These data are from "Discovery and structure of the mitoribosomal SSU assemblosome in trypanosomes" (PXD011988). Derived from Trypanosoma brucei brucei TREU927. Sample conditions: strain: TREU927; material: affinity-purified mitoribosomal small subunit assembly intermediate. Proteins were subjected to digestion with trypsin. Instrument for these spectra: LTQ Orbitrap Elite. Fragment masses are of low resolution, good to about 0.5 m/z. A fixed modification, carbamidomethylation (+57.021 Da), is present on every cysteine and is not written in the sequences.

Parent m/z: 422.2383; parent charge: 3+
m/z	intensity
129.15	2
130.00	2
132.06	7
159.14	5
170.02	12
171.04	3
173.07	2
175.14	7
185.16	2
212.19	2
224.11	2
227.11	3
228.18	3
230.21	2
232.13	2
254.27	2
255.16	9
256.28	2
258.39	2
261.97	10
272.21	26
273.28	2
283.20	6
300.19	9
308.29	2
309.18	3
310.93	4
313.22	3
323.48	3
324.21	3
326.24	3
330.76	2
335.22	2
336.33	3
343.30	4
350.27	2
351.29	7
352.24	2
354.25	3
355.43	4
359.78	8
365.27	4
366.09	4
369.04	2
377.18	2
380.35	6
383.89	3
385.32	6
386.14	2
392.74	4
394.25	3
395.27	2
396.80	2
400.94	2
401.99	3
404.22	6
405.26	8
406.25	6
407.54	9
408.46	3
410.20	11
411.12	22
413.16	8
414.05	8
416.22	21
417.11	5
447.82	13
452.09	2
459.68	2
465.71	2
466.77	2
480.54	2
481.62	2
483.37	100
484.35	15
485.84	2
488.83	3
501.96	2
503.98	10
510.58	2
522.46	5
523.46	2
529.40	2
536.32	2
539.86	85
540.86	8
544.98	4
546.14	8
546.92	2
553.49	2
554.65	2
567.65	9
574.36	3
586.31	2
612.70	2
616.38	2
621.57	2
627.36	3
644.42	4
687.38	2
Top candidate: WLACIVHLPR - 99%
Formula: C59H93N17O12S | Monoisotopic mass: 1263.6910 Da | Precursor error: +1.6 ppm | Source protein: 50S ribosomal protein L2, putative (Tb05.27M3.500, Q57Z57) | Species: Trypanosoma brucei | Precursor neutral mass: 1263.693 Da | Residues whose order the peaks leave open: C4-I5
Annotation: y1 +R 175.14; y2 +P 272.21; y3 +L 385.32; y4 +H 522.46; y4 2+ 261.97; y7 2+ +CIV 447.82; y8 2+ +A 483.37; y9 2+ +L 539.86; b2 +WL 300.19; b5 +ACI 644.42; y2-NH3 255.16; prec-H2O 3+ 416.22; y4 isotope 523.46